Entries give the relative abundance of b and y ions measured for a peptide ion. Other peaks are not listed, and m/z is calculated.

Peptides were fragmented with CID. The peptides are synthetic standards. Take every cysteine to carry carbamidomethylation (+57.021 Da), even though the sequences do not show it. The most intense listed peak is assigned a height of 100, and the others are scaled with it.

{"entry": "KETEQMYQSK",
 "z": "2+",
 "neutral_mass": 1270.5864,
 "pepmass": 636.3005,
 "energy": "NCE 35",
 "mz": [234.14, 258.14, 359.19, 362.20, 374.17, 455.70, 457.21, 488.24, 519.73, 525.27, 563.25, 572.25, 616.29, 656.31, 747.33, 784.37, 910.40, 913.41, 1014.46, 1038.46, 1125.49, 1143.50],
 "rel_int": [16, 12, 7, 14, 2, 4, 2, 14, 14, 27, 37, 56, 12, 40, 24, 33, 24, 28, 100, 30, 24, 85],
 "ann": ["y(2)", "b(2)", "b(3)", "y(3)", "b(6)²⁺", "b(7)²⁺", "y(7)²⁺", "b(4)", "b(8)²⁺", "y(4)", "b(9)²⁺", "y(9)²⁺", "b(5)", "y(5)", "b(6)", "y(6)", "b(7)", "y(7)", "y(8)", "b(8)", "b(9)", "y(9)"]}

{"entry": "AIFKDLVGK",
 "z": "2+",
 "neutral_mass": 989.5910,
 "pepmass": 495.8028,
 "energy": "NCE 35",
 "mz": [147.11, 185.13, 204.13, 208.65, 288.16, 303.20, 330.21, 332.20, 394.24, 403.74, 416.29, 422.75, 460.28, 460.29, 531.31, 575.32, 659.41, 688.40, 787.47, 806.48, 844.49, 919.56],
 "rel_int": [2, 10, 12, 1, 1, 5, 2, 3, 1, 100, 19, 1, 16, 16, 21, 13, 21, 4, 14, 66, 5, 1],
 "ann": ["y(1)", "b(2)", "y(2)", "y(4)²⁺", "b(5)²⁺", "y(3)", "y(6)²⁺", "b(3)", "b(7)²⁺", "y(7)²⁺", "y(4)", "b(8)²⁺", "y(8)²⁺", "b(4)", "y(5)", "b(5)", "y(6)", "b(6)", "b(7)", "y(7)", "b(8)", "y(8)"]}

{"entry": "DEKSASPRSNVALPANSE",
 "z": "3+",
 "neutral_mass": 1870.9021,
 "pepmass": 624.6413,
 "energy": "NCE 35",
 "mz": [187.09, 235.09, 245.08, 266.12, 349.14, 358.17, 373.17, 420.17, 436.22, 460.20, 479.73, 517.23, 531.24, 536.75, 579.30, 586.29, 618.27, 621.81, 630.31, 671.34, 678.35, 701.35, 706.86, 715.33, 726.88, 750.38, 762.39, 800.41, 814.42, 819.42, 862.93, 871.43, 914.46, 958.46, 1001.49, 1072.50, 1157.59, 1171.57, 1242.61, 1254.64, 1341.68, 1355.69],
 "rel_int": [1, 3, 1, 1, 1, 1, 1, 1, 1, 1, 1, 46, 2, 2, 2, 8, 1, 1, 3, 1, 100, 2, 1, 1, 2, 1, 17, 1, 3, 31, 22, 1, 1, 1, 1, 1, 1, 1, 1, 1, 1, 1],
 "ann": ["b(3)²⁺", "y(2)", "b(2)", "b(5)²⁺", "y(3)", "b(7)²⁺", "b(3)", "y(4)", "b(8)²⁺", "b(4)", "b(9)²⁺", "y(5)", "b(5)", "b(10)²⁺", "y(11)²⁺", "b(11)²⁺", "b(6)", "b(12)²⁺", "y(6)", "y(13)²⁺", "b(13)²⁺", "y(7)", "y(14)²⁺", "b(7)", "b(14)²⁺", "y(15)²⁺", "b(15)²⁺", "y(8)", "y(16)²⁺", "b(16)²⁺", "b(17)²⁺", "b(8)", "y(9)", "b(9)", "y(10)", "b(10)", "y(11)", "b(11)", "b(12)", "y(12)", "y(13)", "b(13)"]}

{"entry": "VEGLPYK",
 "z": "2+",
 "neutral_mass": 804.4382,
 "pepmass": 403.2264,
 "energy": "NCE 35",
 "mz": [147.11, 229.12, 260.66, 286.14, 310.18, 407.23, 496.28, 520.31, 577.33, 659.34, 706.38],
 "rel_int": [1, 36, 1, 2, 1, 1, 1, 1, 100, 1, 13],
 "ann": ["y(1)", "b(2)", "y(4)²⁺", "b(3)", "y(2)", "y(3)", "b(5)", "y(4)", "y(5)", "b(6)", "y(6)"]}

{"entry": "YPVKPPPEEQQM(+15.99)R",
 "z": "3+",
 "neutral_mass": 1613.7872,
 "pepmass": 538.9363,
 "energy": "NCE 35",
 "mz": [175.12, 225.61, 261.12, 289.64, 293.17, 322.15, 341.70, 354.16, 360.19, 390.23, 418.68, 450.21, 454.75, 467.21, 488.29, 515.73, 519.27, 564.26, 578.27, 583.30, 585.34, 628.31, 647.33, 677.84, 682.39, 707.31, 720.85, 726.37, 779.45, 836.36, 908.49, 933.41, 1030.46, 1037.53, 1127.52, 1165.59, 1255.61],
 "rel_int": [1, 1, 12, 1, 1, 3, 4, 2, 7, 4, 1, 11, 9, 4, 8, 4, 9, 45, 13, 6, 1, 28, 3, 100, 3, 14, 1, 85, 1, 4, 4, 3, 1, 2, 5, 1, 1],
 "ann": ["y(1)", "y(3)²⁺", "b(2)", "y(4)²⁺", "b(5)²⁺", "y(2)", "b(6)²⁺", "y(5)²⁺", "b(3)", "b(7)²⁺", "y(6)²⁺", "y(3)", "b(8)²⁺", "y(7)²⁺", "b(4)", "y(8)²⁺", "b(9)²⁺", "y(9)²⁺", "y(4)", "b(10)²⁺", "b(5)", "y(10)²⁺", "b(11)²⁺", "y(11)²⁺", "b(6)", "y(5)", "b(12)²⁺", "y(12)²⁺", "b(7)", "y(6)", "b(8)", "y(7)", "y(8)", "b(9)", "y(9)", "b(10)", "y(10)"]}

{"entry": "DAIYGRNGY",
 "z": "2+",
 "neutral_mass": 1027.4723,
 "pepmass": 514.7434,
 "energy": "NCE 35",
 "mz": [182.08, 187.07, 239.10, 255.13, 300.16, 338.67, 353.15, 365.17, 395.70, 421.71, 424.21, 457.23, 463.22, 509.25, 520.24, 566.27, 676.34, 729.33, 790.38, 842.42, 847.41, 913.45],
 "rel_int": [3, 10, 2, 6, 42, 1, 2, 5, 1, 41, 4, 1, 19, 2, 1, 39, 3, 100, 2, 7, 5, 1],
 "ann": ["y(1)", "b(2)", "y(2)", "y(4)²⁺", "b(3)", "b(6)²⁺", "y(3)", "y(6)²⁺", "b(7)²⁺", "y(7)²⁺", "b(8)²⁺", "y(8)²⁺", "b(4)", "y(4)", "b(5)", "y(5)", "b(6)", "y(6)", "b(7)", "y(7)", "b(8)", "y(8)"]}

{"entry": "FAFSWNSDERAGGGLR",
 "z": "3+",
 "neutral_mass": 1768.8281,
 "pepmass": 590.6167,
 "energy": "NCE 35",
 "mz": [173.12, 175.12, 219.11, 288.20, 343.71, 345.22, 366.18, 402.25, 408.23, 453.21, 459.27, 465.74, 509.26, 530.30, 566.28, 620.77, 639.29, 656.29, 659.32, 684.80, 686.41, 702.83, 713.31, 776.37, 811.89, 815.45, 840.37, 930.48, 955.39, 1017.51, 1084.44],
 "rel_int": [1, 1, 8, 1, 2, 1, 3, 1, 14, 2, 3, 2, 4, 2, 12, 2, 2, 1, 27, 1, 1, 47, 1, 100, 8, 1, 1, 1, 2, 1, 1],
 "ann": ["y(3)²⁺", "y(1)", "b(2)", "y(2)", "y(7)²⁺", "y(3)", "b(3)", "y(4)", "y(8)²⁺", "b(4)", "y(5)", "y(9)²⁺", "y(10)²⁺", "y(6)", "y(11)²⁺", "b(10)²⁺", "b(5)", "b(11)²⁺", "y(12)²⁺", "b(12)²⁺", "y(7)", "y(13)²⁺", "b(13)²⁺", "y(14)²⁺", "y(15)²⁺", "y(8)", "b(7)", "y(9)", "b(8)", "y(10)", "b(9)"]}